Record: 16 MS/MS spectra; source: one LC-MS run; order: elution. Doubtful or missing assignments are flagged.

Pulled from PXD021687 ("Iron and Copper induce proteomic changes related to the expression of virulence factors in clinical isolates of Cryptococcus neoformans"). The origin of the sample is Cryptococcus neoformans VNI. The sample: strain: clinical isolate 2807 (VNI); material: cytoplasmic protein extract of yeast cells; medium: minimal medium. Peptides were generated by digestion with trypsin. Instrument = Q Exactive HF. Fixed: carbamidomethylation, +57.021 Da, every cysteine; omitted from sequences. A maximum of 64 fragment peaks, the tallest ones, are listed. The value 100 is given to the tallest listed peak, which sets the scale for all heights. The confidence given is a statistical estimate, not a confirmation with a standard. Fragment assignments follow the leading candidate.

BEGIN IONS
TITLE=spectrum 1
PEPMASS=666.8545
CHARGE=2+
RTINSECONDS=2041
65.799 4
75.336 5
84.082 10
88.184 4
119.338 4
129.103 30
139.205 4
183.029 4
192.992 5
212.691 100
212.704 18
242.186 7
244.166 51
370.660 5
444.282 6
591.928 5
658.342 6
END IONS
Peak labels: y2 +PK 244.166, y4 +SI 444.282, b2 +KL 242.186, y1-H2O 129.103, parent-NH3 2+ 658.342, K-NH3 immonium 84.082
Interpretation: KLDASSTGESIPK
Conf.: 0.90
Runners-up: none in contention
Formula: C56H97N15O22
Matched intensity: 41%

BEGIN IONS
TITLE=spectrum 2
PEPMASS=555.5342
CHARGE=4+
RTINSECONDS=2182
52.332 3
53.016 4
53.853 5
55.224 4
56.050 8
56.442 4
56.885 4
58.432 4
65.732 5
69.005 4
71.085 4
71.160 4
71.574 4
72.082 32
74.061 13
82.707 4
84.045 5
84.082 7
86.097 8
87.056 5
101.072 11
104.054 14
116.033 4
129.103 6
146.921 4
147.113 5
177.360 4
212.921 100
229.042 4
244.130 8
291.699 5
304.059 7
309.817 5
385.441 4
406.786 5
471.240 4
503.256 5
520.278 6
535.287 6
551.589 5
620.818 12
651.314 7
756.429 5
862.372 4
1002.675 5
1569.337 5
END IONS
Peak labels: y1 +K 147.113, y1 2+ 74.061, y10 2+ 535.287, y12 2+ +GN 620.818, b2 +KD 244.130, b4 +YL 520.278, b5 +M 651.314, y1-H2O 129.103, b4-NH3 503.256, V immonium 72.082, Q-NH3 immonium 84.045, K-NH3 immonium 84.082, L/I immonium 86.097, N immonium 87.056, Q immonium 101.072, M immonium 104.054
Interpretation: KDYLMTQVGNPDGADKPNKK
Conf.: 0.90
Runners-up: none in contention
Formula: C95H155N27O32S
Matched intensity: 40%

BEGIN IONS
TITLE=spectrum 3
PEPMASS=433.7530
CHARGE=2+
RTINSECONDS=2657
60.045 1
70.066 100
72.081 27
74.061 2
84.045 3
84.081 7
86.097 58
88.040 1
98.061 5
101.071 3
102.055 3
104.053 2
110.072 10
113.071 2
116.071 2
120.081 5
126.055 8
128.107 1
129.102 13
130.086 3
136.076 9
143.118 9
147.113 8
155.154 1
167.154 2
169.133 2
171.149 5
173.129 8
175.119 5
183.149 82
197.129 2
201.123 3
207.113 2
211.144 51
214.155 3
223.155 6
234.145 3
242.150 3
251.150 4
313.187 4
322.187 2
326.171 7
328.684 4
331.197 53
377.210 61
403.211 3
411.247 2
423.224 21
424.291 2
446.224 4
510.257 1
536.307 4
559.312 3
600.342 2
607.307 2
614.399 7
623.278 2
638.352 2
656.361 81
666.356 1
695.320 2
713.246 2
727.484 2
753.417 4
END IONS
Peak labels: y1 +K 147.113, y2 +S 234.145, y3 +P 331.197, y4 +D 446.224, y5 +I 559.312, y6 +P 656.361, y6 2+ 328.684, y7 +P 753.417, y7 2+ 377.210, b2 +LP 211.144, b5 +PID 536.307, y1-H2O 129.102, y1-NH3 130.086, y3-H2O 313.187, y6-H2O 638.352, a2 183.149, int PID 326.171, int PPID 423.224, int PIDPS 510.257, int PPIDPS 607.307, S immonium 60.045, P immonium 70.066, K-NH3 immonium 84.081, L/I immonium 86.097, D immonium 88.040
Interpretation: LPPIDPSK
Conf.: 0.99
Runners-up: none in contention
Formula: C40H67N9O12
Matched intensity: 78%

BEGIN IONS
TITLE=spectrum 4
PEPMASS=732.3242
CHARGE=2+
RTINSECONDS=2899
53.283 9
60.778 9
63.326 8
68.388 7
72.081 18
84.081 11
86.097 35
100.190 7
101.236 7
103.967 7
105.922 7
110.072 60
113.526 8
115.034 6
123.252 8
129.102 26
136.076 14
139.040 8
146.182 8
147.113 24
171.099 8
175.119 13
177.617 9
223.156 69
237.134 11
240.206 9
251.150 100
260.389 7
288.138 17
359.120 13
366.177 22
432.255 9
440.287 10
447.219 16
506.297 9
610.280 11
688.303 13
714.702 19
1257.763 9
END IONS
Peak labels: y1 +K 147.113, y4 +GNE 447.219, y5 +Y 610.280, b2 +HI 251.150, b3 +D 366.177, y1-H2O 129.102, a2 223.156, K-NH3 immonium 84.081, L/I immonium 86.097, H immonium 110.072, Y immonium 136.076
Interpretation: HIDCAWAYGNEK
Conf.: 0.90
Runners-up: none in contention
Formula: C64H90N18O20S
Matched intensity: 59%

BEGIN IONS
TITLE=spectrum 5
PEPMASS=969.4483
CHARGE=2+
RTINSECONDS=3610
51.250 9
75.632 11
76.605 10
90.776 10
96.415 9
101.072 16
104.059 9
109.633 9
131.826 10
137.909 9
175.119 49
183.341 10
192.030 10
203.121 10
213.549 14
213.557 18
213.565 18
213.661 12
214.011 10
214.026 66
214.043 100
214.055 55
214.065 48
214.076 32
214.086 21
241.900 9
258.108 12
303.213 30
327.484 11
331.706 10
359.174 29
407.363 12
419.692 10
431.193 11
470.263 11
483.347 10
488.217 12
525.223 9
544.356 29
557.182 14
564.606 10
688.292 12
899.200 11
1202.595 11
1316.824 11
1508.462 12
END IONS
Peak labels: y1 +R 175.119, y2 +K 303.213, y5 +AAV 544.356, b3 +MVQ 359.174, b4 +E 488.217, b6 +AE 688.292, a2 203.121, Q immonium 101.072
Interpretation: MVQEAEEFADEDAAVKR
Conf.: 0.90
Runners-up: none in contention
Formula: C81H128N22O31S
Matched intensity: 22%

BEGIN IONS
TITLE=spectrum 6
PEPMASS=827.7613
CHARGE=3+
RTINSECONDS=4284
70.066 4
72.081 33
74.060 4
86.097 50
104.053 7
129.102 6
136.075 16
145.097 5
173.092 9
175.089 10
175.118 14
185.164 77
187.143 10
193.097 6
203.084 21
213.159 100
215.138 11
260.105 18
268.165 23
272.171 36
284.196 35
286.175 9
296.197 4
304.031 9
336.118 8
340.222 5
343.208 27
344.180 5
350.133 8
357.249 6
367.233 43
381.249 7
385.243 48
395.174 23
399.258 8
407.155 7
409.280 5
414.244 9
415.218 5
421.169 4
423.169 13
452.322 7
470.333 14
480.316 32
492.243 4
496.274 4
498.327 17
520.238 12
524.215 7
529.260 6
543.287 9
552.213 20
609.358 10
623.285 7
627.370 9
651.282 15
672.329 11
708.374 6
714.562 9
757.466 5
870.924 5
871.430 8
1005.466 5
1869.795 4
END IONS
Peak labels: y1 +R 175.118, y15 2+ 870.924, b2 +VL 213.159, b3 +A 284.196, b4 +T 385.243, b5 +I 498.327, b6 +E 627.370, b4-H2O 367.233, b5-H2O 480.316, b6-H2O 609.358, a2 185.164, a4 357.249, a5 470.333, int AT-CO 145.097, int AT 173.092, int TI-CO 187.143, int TI 215.138, int VC 260.105, int LAT-H2O 268.165, int LAT 286.175, int TIE 344.180, int LATI 399.258, int ATIE 415.218, P immonium 70.066, V immonium 72.081, T immonium 74.060, L/I immonium 86.097, Y immonium 136.075, y15 2+ M+1 871.430
Interpretation: VLATIENPNDVCVISARPYGHR
Conf.: 0.90
Runners-up: none in contention
Formula: C107H173N33O33S
Matched intensity: 64%

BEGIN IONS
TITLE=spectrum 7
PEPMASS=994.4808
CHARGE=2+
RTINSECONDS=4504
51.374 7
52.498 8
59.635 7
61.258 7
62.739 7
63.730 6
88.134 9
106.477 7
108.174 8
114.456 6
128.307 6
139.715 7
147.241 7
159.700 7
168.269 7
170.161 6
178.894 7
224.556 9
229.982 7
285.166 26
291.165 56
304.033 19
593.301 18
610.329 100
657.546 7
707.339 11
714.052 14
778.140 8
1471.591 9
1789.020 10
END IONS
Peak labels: y3 +GSK 291.165, y7 707.339, b2 +QR 285.166, b5 +PLD 610.329, b5-NH3 593.301
Interpretation: QRPLDPTPFNDVMADGSK
Conf.: 0.60
Runners-up: anything else (0.40)

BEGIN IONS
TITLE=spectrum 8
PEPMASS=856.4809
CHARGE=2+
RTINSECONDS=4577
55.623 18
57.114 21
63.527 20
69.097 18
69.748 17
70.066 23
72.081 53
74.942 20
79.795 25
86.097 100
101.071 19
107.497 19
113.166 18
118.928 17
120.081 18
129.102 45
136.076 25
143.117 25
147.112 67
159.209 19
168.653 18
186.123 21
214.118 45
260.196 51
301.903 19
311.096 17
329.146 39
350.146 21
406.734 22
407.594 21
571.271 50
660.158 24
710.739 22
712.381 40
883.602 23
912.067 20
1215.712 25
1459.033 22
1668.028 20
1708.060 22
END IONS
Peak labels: y1 +K 147.112, y2 +I 260.196, b2 +NV 214.118, b3 +D 329.146, b5 +LE 571.271, y1-H2O 129.102, a2 186.123, V immonium 72.081, L/I immonium 86.097, Q immonium 101.071
Interpretation: NVDLEIVKADQAGVIK
Conf.: 0.90
Runners-up: none in contention
Formula: C75H130N20O25
Matched intensity: 43%

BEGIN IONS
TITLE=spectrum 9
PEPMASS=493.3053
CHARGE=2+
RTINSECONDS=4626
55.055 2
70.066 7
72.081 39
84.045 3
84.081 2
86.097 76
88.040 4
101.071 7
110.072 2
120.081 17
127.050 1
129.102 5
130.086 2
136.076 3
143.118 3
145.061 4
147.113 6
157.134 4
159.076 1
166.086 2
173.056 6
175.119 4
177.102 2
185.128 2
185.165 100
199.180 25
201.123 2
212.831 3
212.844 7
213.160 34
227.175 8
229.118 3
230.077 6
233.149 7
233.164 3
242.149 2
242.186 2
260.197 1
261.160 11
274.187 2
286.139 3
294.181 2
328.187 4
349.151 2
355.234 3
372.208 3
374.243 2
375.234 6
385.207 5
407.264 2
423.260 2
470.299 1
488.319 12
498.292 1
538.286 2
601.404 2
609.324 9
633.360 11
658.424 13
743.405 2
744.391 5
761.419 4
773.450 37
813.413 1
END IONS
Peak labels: y1 +R 175.119, y2 +V 274.187, y3 +T 375.234, y4 +L 488.319, y5 +L 601.404, y6 +G 658.424, y7 +D 773.450, b2 +VI 213.160, b3 +D 328.187, b4 +G 385.207, b5 +L 498.292, a2 185.165, a5 470.299, int LL-CO 199.180, int TV 201.123, int LL 227.175, int ID 229.118, int IDG 286.139, V immonium 72.081, L/I immonium 86.097, D immonium 88.040
Interpretation: VIDGLLTVR
Conf.: 0.99
Runners-up: none in contention
Formula: C44H80N12O13
Matched intensity: 69%
Another precursor seems to contribute: DGGFADYIK, charge 2, m/z 493.23; its peaks: y1 147.113, b2 173.056, b3 230.077, y2 260.197, y3 423.260, y4 538.286, y5 609.324, y7 813.413

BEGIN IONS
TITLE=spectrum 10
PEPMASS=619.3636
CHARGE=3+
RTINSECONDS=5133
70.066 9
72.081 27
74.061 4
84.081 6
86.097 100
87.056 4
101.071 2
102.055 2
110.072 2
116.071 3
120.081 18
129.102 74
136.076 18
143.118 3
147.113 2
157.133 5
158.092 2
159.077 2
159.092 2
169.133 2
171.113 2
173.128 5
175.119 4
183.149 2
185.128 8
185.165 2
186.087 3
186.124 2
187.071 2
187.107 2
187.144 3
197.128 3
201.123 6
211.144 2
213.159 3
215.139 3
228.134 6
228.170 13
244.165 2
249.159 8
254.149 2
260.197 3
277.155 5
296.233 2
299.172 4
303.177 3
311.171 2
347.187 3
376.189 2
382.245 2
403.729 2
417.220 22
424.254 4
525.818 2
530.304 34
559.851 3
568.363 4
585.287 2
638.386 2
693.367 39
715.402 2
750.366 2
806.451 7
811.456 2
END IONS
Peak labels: y1 +R 175.119, y2 +Q 303.177, y3 +N 417.220, y4 +I 530.304, y5 +Y 693.367, y5 2+ 347.187, y6 +L 806.451, y6 2+ 403.729, b2 +VK 228.170, b4 +PG 382.245, b11 2+ 525.818, y1-NH3 158.092, b2-NH3 211.144, int GI-CO 143.118, int AL-CO 157.133, int GI 171.113, int AL 185.128, int NA 186.087, int IT-CO 187.144, int IT-H2O 197.128, int IT 215.139, int LN 228.134, int LY-CO 249.159, int PGV 254.149, int LY 277.155, int LNA 299.172, int PGVG 311.171, int PGVGI 424.254, P immonium 70.066, V immonium 72.081, T immonium 74.061, K-NH3 immonium 84.081, L/I immonium 86.097, N immonium 87.056, Q immonium 101.071, Y immonium 136.076
Interpretation: VKPGVGITLNALYINQR
Conf.: 0.99
Runners-up: none in contention
Formula: C84H142N24O23
Matched intensity: 70%

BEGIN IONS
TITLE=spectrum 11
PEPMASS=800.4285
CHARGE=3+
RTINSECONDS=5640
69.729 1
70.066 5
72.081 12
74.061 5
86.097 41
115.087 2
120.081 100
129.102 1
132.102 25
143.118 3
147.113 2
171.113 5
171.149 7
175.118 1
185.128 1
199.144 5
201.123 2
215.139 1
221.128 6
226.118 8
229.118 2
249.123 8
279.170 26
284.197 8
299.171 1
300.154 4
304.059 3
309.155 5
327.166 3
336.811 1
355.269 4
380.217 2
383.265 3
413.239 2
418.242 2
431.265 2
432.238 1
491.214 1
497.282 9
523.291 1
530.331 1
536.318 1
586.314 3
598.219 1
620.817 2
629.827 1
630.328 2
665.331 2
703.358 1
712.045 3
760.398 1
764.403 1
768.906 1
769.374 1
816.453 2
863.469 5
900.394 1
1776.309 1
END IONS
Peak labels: y1 +I 132.102, y2 +F 279.170, y3 +T 380.217, y6 +PYE 769.374, y13 2+ 768.906, b2 +VV 199.144, b5 +SIH 536.318, b7 +NN 764.403, b8 +V 863.469, b8 2+ 432.238, y13-NH3 2+ 760.398, b11-H2O 2+ 586.314, a2 171.149, int SI 201.123, int TL 215.139, int TF-CO 221.128, int PQ 226.118, int TF 249.123, int PQT-H2O 309.155, int PQT 327.166, int PYET 491.214, P immonium 70.066, V immonium 72.081, T immonium 74.061, L/I immonium 86.097, F immonium 120.081
Interpretation: VVSIHNNVPQTLTARPYETFI
Conf.: 0.90
Runners-up: none in contention
Formula: C109H171N29O32
Matched intensity: 79%

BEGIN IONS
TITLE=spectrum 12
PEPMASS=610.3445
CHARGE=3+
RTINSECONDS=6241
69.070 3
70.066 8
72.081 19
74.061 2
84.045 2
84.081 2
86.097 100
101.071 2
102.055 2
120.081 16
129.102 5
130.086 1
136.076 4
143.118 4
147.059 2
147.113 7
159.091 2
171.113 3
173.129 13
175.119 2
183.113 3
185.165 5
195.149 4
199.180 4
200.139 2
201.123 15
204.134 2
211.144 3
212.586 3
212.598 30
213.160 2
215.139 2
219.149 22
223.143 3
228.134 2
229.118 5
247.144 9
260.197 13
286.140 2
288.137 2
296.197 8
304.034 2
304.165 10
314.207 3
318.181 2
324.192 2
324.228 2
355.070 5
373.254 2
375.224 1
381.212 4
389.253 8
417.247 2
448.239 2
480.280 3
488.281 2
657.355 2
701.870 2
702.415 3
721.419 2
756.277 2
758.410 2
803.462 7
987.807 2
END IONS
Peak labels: y1 +K 147.113, y1 2+ 74.061, y2 +I 260.197, y3 +D 375.224, y6 +PGQ 657.355, y12 2+ 701.870, y13 2+ +L 758.410, b2 +IS 201.123, b3 +I 314.207, y1-H2O 129.102, y1-NH3 130.086, b2-H2O 183.113, b3-H2O 296.197, a2 173.129, int LD 229.118, P immonium 70.066, Q-NH3 immonium 84.045, K-NH3 immonium 84.081, L/I immonium 86.097, Q immonium 101.071, F immonium 120.081
Interpretation: ISILDLQNFKPGQDIK
Conf.: 0.90
Runners-up: none in contention
Formula: C83H137N21O25
Matched intensity: 52%

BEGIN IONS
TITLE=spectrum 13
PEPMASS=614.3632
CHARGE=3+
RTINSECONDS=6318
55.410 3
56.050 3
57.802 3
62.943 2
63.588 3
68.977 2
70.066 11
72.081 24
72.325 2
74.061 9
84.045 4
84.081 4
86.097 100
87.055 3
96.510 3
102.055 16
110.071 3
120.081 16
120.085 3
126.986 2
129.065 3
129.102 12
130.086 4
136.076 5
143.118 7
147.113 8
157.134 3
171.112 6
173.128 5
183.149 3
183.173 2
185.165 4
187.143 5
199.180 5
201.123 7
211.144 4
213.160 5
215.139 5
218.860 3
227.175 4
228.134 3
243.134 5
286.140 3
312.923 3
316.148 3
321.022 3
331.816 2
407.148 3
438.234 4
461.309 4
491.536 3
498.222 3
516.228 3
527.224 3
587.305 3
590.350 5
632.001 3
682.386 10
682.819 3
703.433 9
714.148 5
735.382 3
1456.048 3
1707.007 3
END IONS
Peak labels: y1 +K 147.113, y1 2+ 74.061, y4 +SVK 461.309, y5 +E 590.350, y6 +I 703.433, b2 +SI 201.123, b6 682.386, y1-H2O 129.102, y1-NH3 130.086, a2 173.128, int PL-CO 183.149, int TI-CO 187.143, int II-CO 199.180, int PL 211.144, int TI 215.139, int II 227.175, int IE 243.134, int ESV 316.148, P immonium 70.066, V immonium 72.081, E-H2O immonium 84.045, K-NH3 immonium 84.081, L/I immonium 86.097, E immonium 102.055
Interpretation: SIRPLDIETIIESVKK
Conf.: 0.90
Runners-up: none in contention
Formula: C82H145N21O26
Matched intensity: 66%

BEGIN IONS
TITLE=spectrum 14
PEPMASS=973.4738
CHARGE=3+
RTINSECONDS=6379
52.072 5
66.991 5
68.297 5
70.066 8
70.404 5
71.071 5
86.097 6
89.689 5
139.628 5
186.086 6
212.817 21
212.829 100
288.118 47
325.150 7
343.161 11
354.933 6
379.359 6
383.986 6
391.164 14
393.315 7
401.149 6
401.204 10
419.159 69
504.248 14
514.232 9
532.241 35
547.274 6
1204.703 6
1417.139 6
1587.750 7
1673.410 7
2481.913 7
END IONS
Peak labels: b3 +TDA 288.118, b4 +M 419.159, b5 +I 532.241, y14-NH3 1587.750, b4-H2O 401.149, b5-H2O 514.232, a4 391.164, a5 504.248, int NA 186.086, P immonium 70.066, L/I immonium 86.097
Interpretation: TDAMIPTIVDAEGNAVDTSKPCLTGWR
Conf.: 0.60
Runners-up: anything else (0.40)

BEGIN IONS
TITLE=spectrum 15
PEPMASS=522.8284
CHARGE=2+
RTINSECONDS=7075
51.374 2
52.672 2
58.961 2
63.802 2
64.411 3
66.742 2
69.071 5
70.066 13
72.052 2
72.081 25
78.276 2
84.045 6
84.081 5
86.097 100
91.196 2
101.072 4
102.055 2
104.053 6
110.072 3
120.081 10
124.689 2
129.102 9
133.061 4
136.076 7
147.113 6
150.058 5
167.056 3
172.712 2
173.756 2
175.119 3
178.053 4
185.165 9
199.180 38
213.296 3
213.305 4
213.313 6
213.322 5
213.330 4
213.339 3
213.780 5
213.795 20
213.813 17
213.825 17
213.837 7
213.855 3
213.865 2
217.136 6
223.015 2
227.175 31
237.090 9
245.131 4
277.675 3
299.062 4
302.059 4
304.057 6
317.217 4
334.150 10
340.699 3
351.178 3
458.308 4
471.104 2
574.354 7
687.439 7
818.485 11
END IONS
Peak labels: y1 +K 147.113, y3 +GI 317.217, y6 +SGI 574.354, y7 +L 687.439, y8 +M 818.485, b2 +IL 227.175, y1-H2O 129.102, a2 199.180, int LM-CO 217.136, int LM 245.131, K-NH3 immonium 84.081, L/I immonium 86.097, M immonium 104.053
Interpretation: ILMLSGIGIK
Conf.: 0.99
Runners-up: none in contention
Formula: C48H89N11O12S
Matched intensity: 46%

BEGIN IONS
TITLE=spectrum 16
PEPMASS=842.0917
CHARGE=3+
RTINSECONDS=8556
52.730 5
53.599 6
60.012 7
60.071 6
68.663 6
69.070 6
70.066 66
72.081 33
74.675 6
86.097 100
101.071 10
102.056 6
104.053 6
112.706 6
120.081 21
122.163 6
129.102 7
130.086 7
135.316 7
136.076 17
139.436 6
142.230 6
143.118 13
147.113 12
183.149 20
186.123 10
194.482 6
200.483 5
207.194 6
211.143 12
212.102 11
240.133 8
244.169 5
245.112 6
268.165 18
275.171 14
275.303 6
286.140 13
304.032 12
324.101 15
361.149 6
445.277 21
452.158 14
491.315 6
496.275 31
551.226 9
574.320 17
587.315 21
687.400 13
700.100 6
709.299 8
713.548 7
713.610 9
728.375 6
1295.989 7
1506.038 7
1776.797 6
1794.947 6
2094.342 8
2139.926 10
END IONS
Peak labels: y1 +K 147.113, y2 +Q 275.171, y4 +GL 445.277, y5 +E 574.320, y6 +I 687.400, y10 2+ 587.315, b2 +YC 324.101, b3 +Q 452.158, b4 +V 551.226, b6 +GT 709.299, y1-H2O 129.102, y1-NH3 130.086, int PI-CO 183.149, int PI 211.143, int PN 212.102, int PIG 268.165, int GID 286.140, int PIGID 496.275, P immonium 70.066, V immonium 72.081, L/I immonium 86.097, Q immonium 101.071, E immonium 102.056, F immonium 120.081, Y immonium 136.076
Interpretation: YCQVGTFPIGIDPNQFIEGLQK
Conf.: 0.90
Runners-up: none in contention
Formula: C115H174N28O34S
Matched intensity: 68%